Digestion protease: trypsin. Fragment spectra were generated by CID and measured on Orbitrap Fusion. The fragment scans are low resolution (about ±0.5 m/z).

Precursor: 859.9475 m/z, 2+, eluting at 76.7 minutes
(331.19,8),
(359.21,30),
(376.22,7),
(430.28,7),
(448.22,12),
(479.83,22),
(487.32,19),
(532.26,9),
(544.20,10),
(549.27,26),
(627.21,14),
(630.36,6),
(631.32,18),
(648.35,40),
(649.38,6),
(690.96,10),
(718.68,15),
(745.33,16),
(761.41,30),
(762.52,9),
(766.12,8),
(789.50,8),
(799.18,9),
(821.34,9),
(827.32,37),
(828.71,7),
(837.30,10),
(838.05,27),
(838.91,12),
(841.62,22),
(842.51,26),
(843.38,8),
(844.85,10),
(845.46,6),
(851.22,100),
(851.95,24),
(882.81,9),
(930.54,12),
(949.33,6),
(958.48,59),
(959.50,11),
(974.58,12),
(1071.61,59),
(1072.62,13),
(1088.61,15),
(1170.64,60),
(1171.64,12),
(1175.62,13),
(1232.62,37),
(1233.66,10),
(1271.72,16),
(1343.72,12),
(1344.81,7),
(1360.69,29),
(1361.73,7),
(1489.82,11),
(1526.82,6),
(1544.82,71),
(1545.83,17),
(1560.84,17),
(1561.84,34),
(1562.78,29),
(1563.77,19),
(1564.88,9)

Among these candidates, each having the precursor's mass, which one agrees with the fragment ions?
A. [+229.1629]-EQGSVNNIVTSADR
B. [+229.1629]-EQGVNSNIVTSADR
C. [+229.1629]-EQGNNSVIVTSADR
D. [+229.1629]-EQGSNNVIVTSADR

The answer is D. Matches (b and y ions) = 18 for A, 16 for B, 16 for C and 20 for D.

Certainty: high
Fragment matches:
- a1, 331.19
- b1, 359.21
- y4-H2O, 430.28
- y4, 448.22
- b2, 487.32
- y5-NH3, 532.26
- b3, 544.20
- y5, 549.27
- y6-H2O, 630.36
- b4, 631.32
- y6, 648.35
- y6 isotope, 649.38
- b5, 745.33
- y7, 761.41
- y7 isotope, 762.52
- y8-H2O or b6-NH3, 842.51
- precursor-H2O++, 851.22
- a7, 930.54
- b7, 958.48
- b7 isotope, 959.50
- y9, 974.58
- b8, 1071.61
- b8 isotope, 1072.62
- y10, 1088.61
- b9, 1170.64
- b9 isotope, 1171.64
- y11, 1175.62
- y12, 1232.62
- y12 isotope, 1233.66
- b10, 1271.72
- y13, 1360.69
- y13 isotope, 1361.73
- b13-H2O, 1526.82
- b13, 1544.82
- b13 isotope, 1545.83